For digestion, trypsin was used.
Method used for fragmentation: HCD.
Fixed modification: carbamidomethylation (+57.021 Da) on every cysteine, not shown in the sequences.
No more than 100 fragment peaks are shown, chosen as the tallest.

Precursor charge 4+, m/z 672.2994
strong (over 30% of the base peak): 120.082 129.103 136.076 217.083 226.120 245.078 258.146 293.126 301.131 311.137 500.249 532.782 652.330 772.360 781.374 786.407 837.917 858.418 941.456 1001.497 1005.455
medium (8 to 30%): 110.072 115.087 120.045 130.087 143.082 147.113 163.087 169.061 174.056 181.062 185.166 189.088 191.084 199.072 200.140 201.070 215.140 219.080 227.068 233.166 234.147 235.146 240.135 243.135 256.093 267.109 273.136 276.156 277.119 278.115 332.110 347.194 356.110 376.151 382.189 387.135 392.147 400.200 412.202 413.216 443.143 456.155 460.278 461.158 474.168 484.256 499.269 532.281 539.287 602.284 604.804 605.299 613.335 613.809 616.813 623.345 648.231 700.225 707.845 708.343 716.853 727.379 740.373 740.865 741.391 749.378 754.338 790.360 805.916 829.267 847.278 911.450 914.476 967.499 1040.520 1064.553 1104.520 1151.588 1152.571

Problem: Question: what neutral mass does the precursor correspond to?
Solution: It is 2685.168 Da, since (m/z − 1.00728) × 4 gives that value.

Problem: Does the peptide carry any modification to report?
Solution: Yes - oxidation on M16.

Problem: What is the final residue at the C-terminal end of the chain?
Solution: Lysine, symbol K.

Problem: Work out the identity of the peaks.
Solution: 110.072 Imm-H; 120.082 Imm-F; 129.103 y1-H2O; 130.087 y1-NH3; 147.113 y1; 169.061 b2-H2O; 256.093 b3-H2O; 258.146 y2-H2O; 276.156 y2; 332.110 internal SED; 387.135 b4-H2O; 392.147 internal DEF; 413.216 y3; 474.168 b5-H2O; 500.249 y4; 613.335 y5; 616.813 y10++; 652.330 y11++; 707.845 y12-H2O++; 708.343 y12-NH3++; 716.853 y12++; 727.379 y6; 749.378 y13-CH4SO++; 781.374 y13++; 805.916 y14-CH4SO++; 837.917 y14++; 847.278 b8-H2O; 858.418 y7; 911.450 y15++; 941.456 y8-CH4SO; 1005.455 y8; 1040.520 y9-CH4SO; 1104.520 y9

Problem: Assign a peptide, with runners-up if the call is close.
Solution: EGSMSEDEFIEEAKVM[Oxidation]MNLSHEK
How sure: 0.95
Alternative assignments: EGSMSEDEFIEEAKVMM[Oxidation]NLSHEK (prob. 0.05)

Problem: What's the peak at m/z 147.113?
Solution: The peak at m/z 147.113 comes from y1, that is, the last residue (K), charge 1+.

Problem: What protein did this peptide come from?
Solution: Tyrosine-protein kinase BTK (BTK, Q06187), residues 434 to 456.